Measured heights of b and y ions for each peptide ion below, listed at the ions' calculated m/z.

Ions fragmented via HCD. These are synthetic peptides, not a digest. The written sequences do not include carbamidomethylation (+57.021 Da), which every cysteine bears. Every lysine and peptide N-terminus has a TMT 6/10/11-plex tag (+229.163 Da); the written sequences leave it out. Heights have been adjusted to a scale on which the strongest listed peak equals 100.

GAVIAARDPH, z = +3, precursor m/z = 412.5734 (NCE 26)
492.295=100[b8++] 253.130=34[y2] 156.077=18[y1]
457.297=10[b3] 358.229=3[b2] 434.782=3[b7++]
540.822=3[b9++] 666.332=3[y6] 570.381=2[b4]
595.295=1[y5]

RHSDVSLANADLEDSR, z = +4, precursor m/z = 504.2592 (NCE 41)
262.151=100[y2] 456.248=70[b6++] 363.198=65[b4++]
512.790=51[b7++] 175.119=46[y1] 548.309=41[b8++]
605.331=40[b9++] 506.221=31[y4] 619.305=30[y5]
377.178=25[y3] 412.732=23[b5++] 734.332=22[y6]
698.363=10[b11++] 725.389=9[b4] 911.490=9[b6]
386.271=7[b1] 640.849=4[b10++] 805.369=4[y7]
824.458=3[b5]

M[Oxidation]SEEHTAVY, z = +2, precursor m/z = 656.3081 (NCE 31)
480.718=100[b6++] 516.237=91[b7++] 430.195=70[b5++]
722.323=44[b4] 565.771=38[b8++] 859.382=13[b5]
593.280=11[b3] 281.150=9[y2] 182.081=4[y1]
960.429=4[b6] 453.234=3[y4] 1031.467=3[b7]
590.293=2[y5] 377.206=1[b1]

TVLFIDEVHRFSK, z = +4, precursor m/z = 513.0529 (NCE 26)
623.841=100[y8++] 690.439=46[b4] 543.370=39[b3]
680.383=37[y9++] 566.327=19[y7++] 452.272=17[y5++]
501.806=16[y6++] 430.286=14[b2] 453.924=14[y9+++]
753.917=12[y10++] 416.230=11[y8+++] 502.947=10[y10+++]
383.742=3[y4++] 803.523=3[b5] 334.873=2[y6+++]
376.276=2[y1] 377.887=2[y7+++] 918.550=2[b6]
301.850=1[y5+++] 610.376=1[y3] 642.363=1[b9++]
1047.592=1[b7]

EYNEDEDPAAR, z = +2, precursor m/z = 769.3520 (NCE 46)
414.246=100[y4] 175.119=39[y1] 359.213=26[b1]
522.276=9[b2] 636.319=9[b3] 880.389=9[b5]
246.156=5[y2] 1124.458=5[b7] 765.362=4[b4]
317.193=2[y3] 658.315=2[y6] 1009.431=1[b6]